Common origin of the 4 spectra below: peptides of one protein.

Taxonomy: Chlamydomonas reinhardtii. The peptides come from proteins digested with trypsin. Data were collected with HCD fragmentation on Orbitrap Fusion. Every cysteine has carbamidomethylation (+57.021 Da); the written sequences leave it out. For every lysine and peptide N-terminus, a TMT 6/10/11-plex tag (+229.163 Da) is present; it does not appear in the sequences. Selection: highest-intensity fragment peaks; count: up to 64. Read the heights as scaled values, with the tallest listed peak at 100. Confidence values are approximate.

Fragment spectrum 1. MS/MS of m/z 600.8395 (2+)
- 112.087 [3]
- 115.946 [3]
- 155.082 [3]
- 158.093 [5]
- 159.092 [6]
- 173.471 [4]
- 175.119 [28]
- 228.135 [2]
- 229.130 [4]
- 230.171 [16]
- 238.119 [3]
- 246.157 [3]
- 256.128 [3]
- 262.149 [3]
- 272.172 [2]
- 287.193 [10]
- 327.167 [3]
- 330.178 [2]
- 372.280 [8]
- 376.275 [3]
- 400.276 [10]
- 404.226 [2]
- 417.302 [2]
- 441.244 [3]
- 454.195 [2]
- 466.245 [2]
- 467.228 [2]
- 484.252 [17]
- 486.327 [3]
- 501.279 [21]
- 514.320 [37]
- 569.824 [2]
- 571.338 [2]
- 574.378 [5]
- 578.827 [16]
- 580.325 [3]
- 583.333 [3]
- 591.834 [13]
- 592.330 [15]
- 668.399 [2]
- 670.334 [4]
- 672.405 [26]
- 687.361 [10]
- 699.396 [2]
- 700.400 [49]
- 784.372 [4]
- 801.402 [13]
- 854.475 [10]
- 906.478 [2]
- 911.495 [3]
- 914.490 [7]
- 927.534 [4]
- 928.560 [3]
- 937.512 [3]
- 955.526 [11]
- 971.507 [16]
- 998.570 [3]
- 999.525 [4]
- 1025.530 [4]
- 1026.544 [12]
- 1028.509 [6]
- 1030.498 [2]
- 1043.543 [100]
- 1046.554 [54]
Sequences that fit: {"GLNWPGTAR": 0.99}
Matched peaks:
- 112.087 [3] imm R-NH3
- 115.946 [3] unknown
- 155.082 [3] internal PG
- 158.093 [5] y1-NH3
- 159.092 [6] imm W
- 173.471 [4] unknown
- 175.119 [28] y1
- 228.135 [2] internal LN
- 229.130 [4] y2-NH3
- 230.171 [16] cleaved tag
- 238.119 [3] internal PGT-H2O
- 246.157 [3] y2
- 256.128 [3] internal PGT
- 262.149 [3] unknown
- 272.172 [2] unknown
- 287.193 [10] b1
- 327.167 [3] internal PGTA
- 330.178 [2] y3-NH3
- 372.280 [8] a2
- 376.275 [3] unknown
- 400.276 [10] b2
- 404.226 [2] y4
- 417.302 [2] unknown
- 441.244 [3] unknown
- 454.195 [2] unknown
- 466.245 [2] unknown
- 467.228 [2] unknown
- 484.252 [17] y5-NH3
- 486.327 [3] a3
- 501.279 [21] y5
- 514.320 [37] b3
- 569.824 [2] unknown
- 571.338 [2] unknown
- 574.378 [5] unknown
- 578.827 [16] unknown
- 580.325 [3] unknown
- 583.333 [3] unknown
- 591.834 [13] prec-H2O++
- 592.330 [15] prec-NH3++
- 668.399 [2] unknown
- 670.334 [4] y6-NH3
- 672.405 [26] a4
- 687.361 [10] y6
- 699.396 [2] unknown
- 700.400 [49] b4
- 784.372 [4] y7-NH3
- 801.402 [13] y7
- 854.475 [10] b6
- 906.478 [2] unknown
- 911.495 [3] unknown
- 914.490 [7] y8
- 927.534 [4] unknown
- 928.560 [3] unknown
- 937.512 [3] b7-H2O
- 955.526 [11] b7
- 971.507 [16] unknown
- 998.570 [3] unknown
- 999.525 [4] unknown
- 1025.530 [4] unknown
- 1026.544 [12] unknown
- 1028.509 [6] unknown
- 1030.498 [2] unknown
- 1043.543 [100] unknown
- 1046.554 [54] unknown

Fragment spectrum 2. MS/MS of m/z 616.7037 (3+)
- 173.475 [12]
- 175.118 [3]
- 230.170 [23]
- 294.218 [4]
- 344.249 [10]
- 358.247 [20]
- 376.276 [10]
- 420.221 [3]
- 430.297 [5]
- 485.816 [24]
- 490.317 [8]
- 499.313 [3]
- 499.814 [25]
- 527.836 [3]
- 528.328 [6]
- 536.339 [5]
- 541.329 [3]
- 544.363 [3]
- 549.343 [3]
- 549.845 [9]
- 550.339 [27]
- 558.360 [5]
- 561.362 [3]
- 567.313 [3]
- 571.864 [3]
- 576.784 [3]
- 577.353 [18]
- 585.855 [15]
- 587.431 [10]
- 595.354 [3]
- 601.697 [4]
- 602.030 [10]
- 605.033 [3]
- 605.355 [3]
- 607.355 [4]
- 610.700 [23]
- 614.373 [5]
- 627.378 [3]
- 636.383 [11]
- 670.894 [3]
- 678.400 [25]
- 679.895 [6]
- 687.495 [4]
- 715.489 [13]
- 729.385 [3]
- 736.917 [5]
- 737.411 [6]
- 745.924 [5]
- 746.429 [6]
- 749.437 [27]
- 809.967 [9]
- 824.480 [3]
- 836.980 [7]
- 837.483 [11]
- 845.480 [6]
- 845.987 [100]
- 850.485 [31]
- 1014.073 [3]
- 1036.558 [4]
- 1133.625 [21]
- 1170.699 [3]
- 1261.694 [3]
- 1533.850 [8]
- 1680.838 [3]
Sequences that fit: {"KQPWTATSNK": 0.99}
Matched peaks:
- 173.475 [12] unknown
- 175.118 [3] unknown
- 230.170 [23] cleaved tag
- 294.218 [4] b1++
- 344.249 [10] unknown
- 358.247 [20] b2++
- 376.276 [10] y1
- 420.221 [3] unknown
- 430.297 [5] unknown
- 485.816 [24] unknown
- 490.317 [8] y2
- 499.313 [3] unknown
- 499.814 [25] b4++
- 527.836 [3] unknown
- 528.328 [6] unknown
- 536.339 [5] unknown
- 541.329 [3] b5-H2O++
- 544.363 [3] unknown
- 549.343 [3] unknown
- 549.845 [9] unknown
- 550.339 [27] b5++
- 558.360 [5] unknown
- 561.362 [3] unknown
- 567.313 [3] y8++
- 571.864 [3] unknown
- 576.784 [3] unknown
- 577.353 [18] y3
- 585.855 [15] b6++
- 587.431 [10] b1
- 595.354 [3] unknown
- 601.697 [4] unknown
- 602.030 [10] unknown
- 605.033 [3] unknown
- 605.355 [3] unknown
- 607.355 [4] unknown
- 610.700 [23] prec-H2O+++
- 614.373 [5] unknown
- 627.378 [3] b7-H2O++
- 636.383 [11] b7++
- 670.894 [3] b8-H2O++
- 678.400 [25] y4
- 679.895 [6] b8++
- 687.495 [4] a2
- 715.489 [13] b2
- 729.385 [3] unknown
- 736.917 [5] b9++
- 737.411 [6] unknown
- 745.924 [5] unknown
- 746.429 [6] unknown
- 749.437 [27] y5
- 809.967 [9] unknown
- 824.480 [3] unknown
- 836.980 [7] unknown
- 837.483 [11] unknown
- 845.480 [6] unknown
- 845.987 [100] unknown
- 850.485 [31] y6
- 1014.073 [3] unknown
- 1036.558 [4] y7
- 1133.625 [21] y8
- 1170.699 [3] b6
- 1261.694 [3] y9
- 1533.850 [8] unknown
- 1680.838 [3] unknown

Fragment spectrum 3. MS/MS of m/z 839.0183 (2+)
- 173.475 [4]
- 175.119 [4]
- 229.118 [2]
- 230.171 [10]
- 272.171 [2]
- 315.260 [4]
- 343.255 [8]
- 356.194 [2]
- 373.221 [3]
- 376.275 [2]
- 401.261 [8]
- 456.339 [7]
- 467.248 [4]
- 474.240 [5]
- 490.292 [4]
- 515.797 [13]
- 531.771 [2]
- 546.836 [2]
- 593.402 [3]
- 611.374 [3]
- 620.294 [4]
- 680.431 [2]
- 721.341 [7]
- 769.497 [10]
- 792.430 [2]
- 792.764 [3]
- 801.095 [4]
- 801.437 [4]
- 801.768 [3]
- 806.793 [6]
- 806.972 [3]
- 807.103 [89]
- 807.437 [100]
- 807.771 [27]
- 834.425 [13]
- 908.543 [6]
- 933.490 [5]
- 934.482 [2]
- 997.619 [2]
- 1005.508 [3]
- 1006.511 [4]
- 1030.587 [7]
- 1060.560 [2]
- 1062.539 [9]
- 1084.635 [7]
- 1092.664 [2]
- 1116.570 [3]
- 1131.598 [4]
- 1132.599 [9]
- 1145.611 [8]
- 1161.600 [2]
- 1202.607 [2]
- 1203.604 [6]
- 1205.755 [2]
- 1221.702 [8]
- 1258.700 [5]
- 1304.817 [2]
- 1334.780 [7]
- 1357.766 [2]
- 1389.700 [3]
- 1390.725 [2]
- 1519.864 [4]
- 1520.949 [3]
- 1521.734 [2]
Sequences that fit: {"ILHSIN[+0.9840]ALLVPTR": 0.98}
Matched peaks:
- 173.475 [4] unknown
- 175.119 [4] y1
- 229.118 [2] unknown
- 230.171 [10] cleaved tag
- 272.171 [2] unknown
- 315.260 [4] a1
- 343.255 [8] b1
- 356.194 [2] y3-NH3
- 373.221 [3] y3
- 376.275 [2] unknown
- 401.261 [8] unknown
- 456.339 [7] b2
- 467.248 [4] unknown
- 474.240 [5] unknown
- 490.292 [4] b7++
- 515.797 [13] unknown
- 531.771 [2] unknown
- 546.836 [2] b8++
- 593.402 [3] b3
- 611.374 [3] unknown
- 620.294 [4] unknown
- 680.431 [2] b4
- 721.341 [7] unknown
- 769.497 [10] y7
- 792.430 [2] unknown
- 792.764 [3] unknown
- 801.095 [4] unknown
- 801.437 [4] unknown
- 801.768 [3] unknown
- 806.793 [6] unknown
- 806.972 [3] unknown
- 807.103 [89] unknown
- 807.437 [100] unknown
- 807.771 [27] unknown
- 834.425 [13] unknown
- 908.543 [6] b6
- 933.490 [5] unknown
- 934.482 [2] unknown
- 997.619 [2] y9
- 1005.508 [3] unknown
- 1006.511 [4] unknown
- 1030.587 [7] unknown
- 1060.560 [2] unknown
- 1062.539 [9] unknown
- 1084.635 [7] y10
- 1092.664 [2] b8
- 1116.570 [3] unknown
- 1131.598 [4] unknown
- 1132.599 [9] unknown
- 1145.611 [8] unknown
- 1161.600 [2] unknown
- 1202.607 [2] unknown
- 1203.604 [6] unknown
- 1205.755 [2] b9
- 1221.702 [8] y11
- 1258.700 [5] unknown
- 1304.817 [2] b10
- 1334.780 [7] y12
- 1357.766 [2] unknown
- 1389.700 [3] unknown
- 1390.725 [2] unknown
- 1519.864 [4] unknown
- 1520.949 [3] unknown
- 1521.734 [2] unknown

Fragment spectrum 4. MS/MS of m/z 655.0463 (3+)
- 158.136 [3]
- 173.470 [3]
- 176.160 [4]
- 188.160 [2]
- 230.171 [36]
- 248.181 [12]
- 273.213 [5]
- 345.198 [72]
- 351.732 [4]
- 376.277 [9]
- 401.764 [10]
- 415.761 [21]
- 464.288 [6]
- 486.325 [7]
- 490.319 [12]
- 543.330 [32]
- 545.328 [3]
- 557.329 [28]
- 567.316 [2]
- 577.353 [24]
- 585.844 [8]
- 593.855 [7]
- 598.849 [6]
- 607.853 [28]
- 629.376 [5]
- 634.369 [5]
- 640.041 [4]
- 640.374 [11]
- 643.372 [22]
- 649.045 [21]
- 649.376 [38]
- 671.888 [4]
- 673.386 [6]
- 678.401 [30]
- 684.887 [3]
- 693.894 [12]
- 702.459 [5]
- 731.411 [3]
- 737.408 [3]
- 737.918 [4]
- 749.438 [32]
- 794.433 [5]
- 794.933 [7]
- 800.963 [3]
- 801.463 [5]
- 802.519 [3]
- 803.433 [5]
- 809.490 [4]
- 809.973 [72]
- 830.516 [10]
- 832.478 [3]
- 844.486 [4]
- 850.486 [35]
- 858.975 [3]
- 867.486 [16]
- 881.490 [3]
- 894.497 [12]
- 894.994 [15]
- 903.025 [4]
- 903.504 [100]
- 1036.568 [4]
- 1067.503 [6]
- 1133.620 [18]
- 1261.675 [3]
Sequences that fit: {"N[+0.9840]KQPWTATSNK": 0.99}
Matched peaks:
- 158.136 [3] unknown
- 173.470 [3] unknown
- 176.160 [4] unknown
- 188.160 [2] unknown
- 230.171 [36] cleaved tag
- 248.181 [12] unknown
- 273.213 [5] unknown
- 345.198 [72] b1
- 351.732 [4] b2++
- 376.277 [9] y1
- 401.764 [10] unknown
- 415.761 [21] b3++
- 464.288 [6] b4++
- 486.325 [7] internal KQ
- 490.319 [12] y2
- 543.330 [32] unknown
- 545.328 [3] unknown
- 557.329 [28] b5++
- 567.316 [2] y8++
- 577.353 [24] y3
- 585.844 [8] unknown
- 593.855 [7] unknown
- 598.849 [6] b6-H2O++
- 607.853 [28] b6++
- 629.376 [5] unknown
- 634.369 [5] b7-H2O++
- 640.041 [4] unknown
- 640.374 [11] unknown
- 643.372 [22] b7++
- 649.045 [21] prec-H2O+++
- 649.376 [38] prec-NH3+++
- 671.888 [4] unknown
- 673.386 [6] unknown
- 678.401 [30] y4
- 684.887 [3] b8-H2O++
- 693.894 [12] b8++
- 702.459 [5] b2
- 731.411 [3] unknown
- 737.408 [3] b9++
- 737.918 [4] unknown
- 749.438 [32] y5
- 794.433 [5] b10++
- 794.933 [7] b10++ iso1
- 800.963 [3] y10-H2O++
- 801.463 [5] y10-NH3++
- 802.519 [3] a3
- 803.433 [5] unknown
- 809.490 [4] unknown
- 809.973 [72] y10++
- 830.516 [10] b3
- 832.478 [3] y6-H2O
- 844.486 [4] unknown
- 850.486 [35] y6
- 858.975 [3] unknown
- 867.486 [16] unknown
- 881.490 [3] unknown
- 894.497 [12] unknown
- 894.994 [15] unknown
- 903.025 [4] unknown
- 903.504 [100] unknown
- 1036.568 [4] y7
- 1067.503 [6] unknown
- 1133.620 [18] y8
- 1261.675 [3] y9

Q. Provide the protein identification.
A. FAS1 domain-containing protein (CHLRE_09g394200v5, A0A2K3DDA0).

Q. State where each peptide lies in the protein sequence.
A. NKQPWTATSNK (52-62), KQPWTATSNK (53-62), ILHSINALLVPTR (201-213), GLNWPGTAR (373-381).

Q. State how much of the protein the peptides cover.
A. The covered part amounts to 33 of 1496 residues (2%).